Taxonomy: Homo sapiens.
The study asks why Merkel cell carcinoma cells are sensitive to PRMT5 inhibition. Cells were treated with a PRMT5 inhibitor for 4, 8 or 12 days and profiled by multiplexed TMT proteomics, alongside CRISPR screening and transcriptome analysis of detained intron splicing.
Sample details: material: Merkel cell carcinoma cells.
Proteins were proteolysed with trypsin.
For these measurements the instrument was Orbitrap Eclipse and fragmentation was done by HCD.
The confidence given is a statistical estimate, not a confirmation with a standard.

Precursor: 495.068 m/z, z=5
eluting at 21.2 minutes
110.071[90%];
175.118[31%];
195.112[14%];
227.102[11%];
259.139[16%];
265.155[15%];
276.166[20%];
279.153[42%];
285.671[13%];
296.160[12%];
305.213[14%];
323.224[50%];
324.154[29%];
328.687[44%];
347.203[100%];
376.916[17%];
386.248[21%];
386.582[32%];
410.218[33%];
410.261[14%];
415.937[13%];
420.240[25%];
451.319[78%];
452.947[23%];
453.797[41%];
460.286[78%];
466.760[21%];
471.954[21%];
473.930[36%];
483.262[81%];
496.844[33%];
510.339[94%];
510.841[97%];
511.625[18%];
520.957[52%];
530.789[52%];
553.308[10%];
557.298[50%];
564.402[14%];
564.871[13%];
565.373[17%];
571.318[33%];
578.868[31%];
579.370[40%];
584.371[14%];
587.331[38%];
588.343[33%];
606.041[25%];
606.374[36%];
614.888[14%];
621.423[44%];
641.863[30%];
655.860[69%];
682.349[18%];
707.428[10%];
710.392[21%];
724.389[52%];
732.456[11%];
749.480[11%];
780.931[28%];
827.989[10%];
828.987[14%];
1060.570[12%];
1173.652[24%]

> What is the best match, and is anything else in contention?
[TMTpro]-DHVYLQLHHLPPEQLATR [90%]

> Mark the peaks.
175.118 is y1, 276.166 is y2, 347.203 is y3, 460.286 is y4, 588.343 is y5, 420.240 is b1, 557.298 is b2, 279.153 is b2 2+, 328.687 is b3 2+, 410.218 is b4 2+, 466.760 is b5 2+, 1060.570 is b6, 530.789 is b6 2+, 1173.652 is b7, 587.331 is b7 2+, 655.860 is b8 2+, 724.389 is b9 2+, 483.262 is b9 3+, 780.931 is b10 2+, 520.957 is b10 3+, 553.308 is b11 3+, 259.139 is y2-NH3, 571.318 is y5-NH3, 285.671 is y5-H2O 2+, 195.112 is int(PP), 227.102 is int(PE), 324.154 is int(PPE), 110.071 is immonium H, 305.213 is whole tag

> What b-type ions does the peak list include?
b1, b2, b3, b4, b5, b6, b7, b8, b9, b10 and b11.

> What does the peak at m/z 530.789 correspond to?
The identity of the m/z 530.789 peak is b6 2+: the first 6 residues (DHVYLQ), charge 2+.

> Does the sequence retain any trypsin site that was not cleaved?
Zero.